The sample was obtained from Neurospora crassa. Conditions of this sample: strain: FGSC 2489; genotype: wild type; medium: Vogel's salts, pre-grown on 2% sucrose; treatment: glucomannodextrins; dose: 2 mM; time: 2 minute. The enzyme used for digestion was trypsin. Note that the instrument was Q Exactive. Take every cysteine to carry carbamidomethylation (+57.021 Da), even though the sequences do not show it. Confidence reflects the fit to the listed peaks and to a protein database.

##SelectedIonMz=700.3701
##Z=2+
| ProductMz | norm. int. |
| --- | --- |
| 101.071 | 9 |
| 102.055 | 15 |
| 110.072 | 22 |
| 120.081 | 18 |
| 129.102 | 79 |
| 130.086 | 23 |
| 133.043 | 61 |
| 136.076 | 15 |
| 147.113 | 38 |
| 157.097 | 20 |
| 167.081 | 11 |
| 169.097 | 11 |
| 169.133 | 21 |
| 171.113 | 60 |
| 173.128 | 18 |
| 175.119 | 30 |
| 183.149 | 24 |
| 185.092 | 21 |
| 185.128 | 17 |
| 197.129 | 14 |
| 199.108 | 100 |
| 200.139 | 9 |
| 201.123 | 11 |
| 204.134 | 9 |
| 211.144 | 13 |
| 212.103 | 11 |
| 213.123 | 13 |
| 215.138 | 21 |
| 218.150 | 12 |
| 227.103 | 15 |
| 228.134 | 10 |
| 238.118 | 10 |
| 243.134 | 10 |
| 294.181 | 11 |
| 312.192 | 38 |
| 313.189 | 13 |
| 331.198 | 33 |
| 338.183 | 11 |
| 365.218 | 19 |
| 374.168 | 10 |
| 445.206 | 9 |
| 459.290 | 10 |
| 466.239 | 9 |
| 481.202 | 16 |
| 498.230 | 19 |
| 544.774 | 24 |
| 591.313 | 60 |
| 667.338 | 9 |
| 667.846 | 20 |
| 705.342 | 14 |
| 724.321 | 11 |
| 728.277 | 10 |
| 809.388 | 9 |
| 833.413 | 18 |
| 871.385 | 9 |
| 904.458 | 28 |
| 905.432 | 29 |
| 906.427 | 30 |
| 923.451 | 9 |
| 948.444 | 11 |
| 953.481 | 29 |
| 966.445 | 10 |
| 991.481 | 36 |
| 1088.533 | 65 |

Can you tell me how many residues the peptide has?
A total of 14 residues.

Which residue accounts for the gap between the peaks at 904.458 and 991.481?
That is a gap of 87.023, so it matches serine (S) (residue mass 87.032).

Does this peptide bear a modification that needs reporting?
No, there is none to report.

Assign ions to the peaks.
147.11 (y1 +K), 218.15 (y2 +A), 365.22 (y3 +F), 591.31 (y5 +PE), 833.41 (y8 +GAN), 904.46 (y9 +A), 991.48 (y10 +S), 1088.53 (y11 +P), 544.77 (y11^2), 199.11 (b2 +TP), 312.19 (b3 +I), 129.10 (y1-H2O), 130.09 (y1-NH3), 200.14 (y2-H2O), 201.12 (y2-NH3), 294.18 (b3-H2O), 171.11 (a2), 157.10 (PS-CO internal), 167.08 (PS-H2O internal), 183.15 (PI-CO internal), 185.09 (PS internal), 211.14 (PI internal), 212.10 (NP internal), 227.10 (PE internal), 374.17 (PEF internal), 445.21 (PEFA internal), 498.23 (PSAGAN internal), 102.06 (imm. E), 120.08 (imm. F)

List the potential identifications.
1) TPIPSAGANPEFAK | fairly confident